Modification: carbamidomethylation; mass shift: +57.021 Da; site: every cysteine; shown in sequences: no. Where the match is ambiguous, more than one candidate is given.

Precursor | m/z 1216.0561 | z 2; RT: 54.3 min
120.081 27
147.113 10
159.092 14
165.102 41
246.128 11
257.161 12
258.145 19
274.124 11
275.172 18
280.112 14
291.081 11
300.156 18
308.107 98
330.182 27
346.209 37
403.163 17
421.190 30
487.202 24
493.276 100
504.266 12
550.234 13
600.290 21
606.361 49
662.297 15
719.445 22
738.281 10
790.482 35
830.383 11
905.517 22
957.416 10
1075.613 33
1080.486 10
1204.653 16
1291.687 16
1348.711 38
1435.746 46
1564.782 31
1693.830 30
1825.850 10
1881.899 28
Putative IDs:
1. FCLEGMEESGSEGLDALIFAQK, 99%
Modifications: only the fixed ones
Chemical formula: C105H163N25O37S2
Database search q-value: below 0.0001
Source protein: Cytosolic non-specific dipeptidase (CNDP2, Q3ZC84)
Residues: 160-181
Taxon: Bos taurus
Neutral mass: 2430.098 Da
Fragment annotation:
147.11  y1
275.17  y2
346.21  y3
493.28  y4
606.36  y5
719.45  y6
790.48  y7
905.52  y8
1075.61  y10
1204.65  y11
1291.69  y12
1348.71  y13
1435.75  y14
1564.78  y15
1693.83  y16
1881.90  y18
308.11  b2
421.19  b3
550.23  b4
257.16  y2-H2O
258.15  y2-NH3
280.11  a2
246.13  int CL-CO
274.12  int CL
300.16  int LEG
403.16  int CLE
120.08  immonium F

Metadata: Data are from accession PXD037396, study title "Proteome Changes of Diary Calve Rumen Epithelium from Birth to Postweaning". Origin (species): Bos taurus. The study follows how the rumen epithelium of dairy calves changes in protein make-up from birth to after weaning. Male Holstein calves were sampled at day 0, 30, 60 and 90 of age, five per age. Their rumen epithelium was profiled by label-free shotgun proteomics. The digesting enzyme was trypsin. Acquired on Q Exactive HF with HCD.